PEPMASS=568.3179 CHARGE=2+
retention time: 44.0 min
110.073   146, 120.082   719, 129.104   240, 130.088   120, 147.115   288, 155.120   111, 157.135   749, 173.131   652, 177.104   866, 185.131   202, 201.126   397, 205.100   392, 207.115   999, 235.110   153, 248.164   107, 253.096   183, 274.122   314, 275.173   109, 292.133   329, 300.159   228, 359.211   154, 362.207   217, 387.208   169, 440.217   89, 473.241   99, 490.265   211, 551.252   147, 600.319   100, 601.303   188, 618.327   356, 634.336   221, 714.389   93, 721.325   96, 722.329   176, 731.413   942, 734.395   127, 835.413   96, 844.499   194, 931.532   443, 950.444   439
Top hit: GFSILQQSQK
Assignment confidence: 99%
Mods: none | Theoretical neutral mass: 1134.6033 Da | Precursor mass error: +15.8 ppm | Bonds covered: 8 of 9 | Order not shown by the fragments: G1-F2
Fragment annotation: {"147.115": "y1", "275.173": "y2", "362.207": "y3", "490.265": "y4", "618.327": "y5", "731.413": "y6", "844.499": "y7", "931.532": "y8", "205.100": "b2", "292.133": "b3", "129.104": "y1-H2O", "130.088": "y1-NH3", "473.241": "y4-NH3", "600.319": "y5-H2O", "601.303": "y5-NH3", "714.389": "y6-NH3", "274.122": "b3-H2O", "387.208": "b4-H2O", "177.104": "a2", "173.131": "internal SI-CO", "201.126": "internal SI", "207.115": "internal FS-CO", "235.110": "internal FS", "120.082": "imm F"}

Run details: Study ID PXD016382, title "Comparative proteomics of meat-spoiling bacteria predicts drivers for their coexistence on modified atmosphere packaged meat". The sample: material: bacterial cells; medium: meat simulation medium; time: exponential growth phase. Digested with trypsin. The mass spectrometer used was Q Exactive HF-X, with HCD as the fragmentation method.